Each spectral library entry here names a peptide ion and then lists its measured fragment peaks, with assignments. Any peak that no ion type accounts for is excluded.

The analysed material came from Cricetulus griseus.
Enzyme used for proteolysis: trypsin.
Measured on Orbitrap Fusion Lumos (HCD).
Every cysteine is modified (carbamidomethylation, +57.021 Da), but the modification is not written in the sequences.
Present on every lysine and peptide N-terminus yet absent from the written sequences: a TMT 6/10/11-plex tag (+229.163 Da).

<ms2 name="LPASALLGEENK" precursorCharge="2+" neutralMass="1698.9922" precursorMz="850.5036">
<MZ>230.170 238.119 256.129 315.260 327.167 343.255 376.276 440.250 440.307 473.292 490.319 511.345 553.335 598.376 619.361 641.419 669.414 748.404 782.497 805.425 895.581 896.584 918.510 1031.593 1189.661 1357.751</MZ>
<int>100 2 4 32 7 32 13 5 2 2 8 3 2 5 7 3 6 3 5 14 2 3 9 3 3 6</int>
<ann>"tag ion" "int(PAS-H2O)" "int(PAS)" "a1" "int(PASA)" "b1" "y1" "int(PASAL)" "b2" "y2-NH3" "y2" "b3" "int(PASALL)" "b4" "y3" "a5" "b5" "y4" "b6" "y5" "b7" "b7 iso1" "y6" "y7" "y9" "y11"</ann>
</ms2>
Match probability: 0.99

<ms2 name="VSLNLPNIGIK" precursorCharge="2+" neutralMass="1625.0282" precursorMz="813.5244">
<MZ>212.103 228.134 230.170 301.244 315.166 325.187 329.239 376.276 382.207 388.275 416.270 489.361 501.360 511.343 529.355 546.381 615.402 643.397 659.465 728.486 756.481 773.509 804.517 805.007 853.532 870.561 939.583 967.577 983.643 1052.662 1080.663 1097.687 1137.683 1250.773 1297.803</MZ>
<int>11 3 84 28 8 9 26 49 4 5 35 10 9 6 17 40 9 100 16 23 54 10 6 13 5 81 6 15 9 4 9 5 11 4 11</int>
<ann>"int(PN)" "int(LN)" "tag ion" "a1" "int(SLN)" "int(NLP)" "b1" "y1" "int(PNIG)" "a2" "b2" "y2" "a3" "b3-H2O" "b3" "y3" "a4" "b4" "y4" "a5" "b5" "y5" "prec-H2O^2" "prec-NH3^2" "b6" "y6" "a7" "b7" "y7" "a8" "b8" "y8" "b9" "b10" "y10"</ann>
</ms2>
Match probability: 0.99

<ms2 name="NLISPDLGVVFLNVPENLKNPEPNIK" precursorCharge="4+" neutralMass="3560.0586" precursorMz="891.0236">
<MZ>120.081 212.103 213.087 219.149 227.103 228.134 230.170 233.165 247.144 261.160 326.172 341.146 344.214 375.204 376.277 383.193 429.302 457.297 474.272 489.361 570.382 603.403 639.403 657.414 699.433 700.456 755.972 811.488 812.994 829.498 869.494 917.530 925.533 926.042 975.576 982.579 1032.598 1039.599 1110.673 1138.667 1162.675 1237.737 1384.804 1397.854</MZ>
<int>12 4 8 5 4 6 28 7 6 5 3 7 7 8 21 7 5 17 5 9 47 5 14 47 6 61 3 17 7 4 50 8 27 73 7 15 9 100 6 40 4 15 4 4</int>
<ann>"imm F" "int(NP)" "int(PD)" "int(VF-CO)" "int(PE)" "int(LN)" "tag ion" "int(FL-CO)" "int(VF)" "int(FL)" "int(PDL)" "int(PEN)" "b1" "int(FLN)" "y1" "int(PDLG)" "a2" "b2" "int(VFLN)" "y2" "b3" "y3" "b4-H2O" "b4" "y8^2" "y4" "y9^2" "y5-H2O" "y10^2" "y5" "b6" "y12-NH3^2" "int(PENLKN)" "y12^2" "y13^2" "b7" "y14^2" "b8" "a9" "b9" "y16^2" "b10" "b11" "y8"</ann>
</ms2>
Match probability: 0.99

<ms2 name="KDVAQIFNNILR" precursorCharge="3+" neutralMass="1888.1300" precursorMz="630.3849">
<MZ>120.081 158.092 175.119 229.093 230.170 271.176 288.203 351.731 376.161 401.265 436.783 500.813 515.330 557.355 624.708 687.911 702.455 736.418 744.932 776.441 801.524 872.560 889.526 1000.555 1000.620 1017.584 1088.621 1187.689 1302.716</MZ>
<int>8 4 27 4 26 4 5 100 6 19 23 70 5 31 6 22 8 5 23 23 4 7 19 4 6 12 23 22 10</int>
<ann>"imm F" "y1-NH3" "y1" "int(NN)" "tag ion" "y2-NH3" "y2" "b2^2" "int(FNN)" "b3^2" "b4^2" "b5^2" "y4" "b6^2" "prec-NH3^3" "b8^2" "b2" "b9-NH3^2" "b9^2" "y6" "b3" "b4" "y7" "y8-NH3" "b5" "y8" "y9" "y10" "y11"</ann>
</ms2>
Match probability: 0.99

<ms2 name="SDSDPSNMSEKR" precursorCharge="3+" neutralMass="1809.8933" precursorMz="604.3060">
<MZ>175.119 185.092 230.170 266.692 289.207 299.135 317.203 432.229 497.272 515.352 519.261 540.786 580.308 580.802 589.314 598.303 598.632 616.278 634.288 644.394 690.344 731.425 800.362 818.377 862.465 932.418 993.534 1080.564 1177.620 1279.533</MZ>
<int>10 3 31 11 2 3 3 12 3 3 7 3 5 6 100 2 3 4 82 3 4 6 4 5 3 7 3 2 5 2</int>
<ann>"y1" "int(PS)" "tag ion" "y2^2" "a1" "int(PSN)" "b1" "b2" "y6^2" "y2-NH3" "b3" "y7^2" "y8-H2O^2" "y8-NH3^2" "y8^2" "prec-H2O^3" "prec-NH3^3" "b4-H2O" "b4" "y3-NH3" "y10^2" "y4-NH3" "b6-H2O" "b6" "y5-NH3" "b7" "y6" "y7" "y8" "b10"</ann>
</ms2>
Match probability: 0.99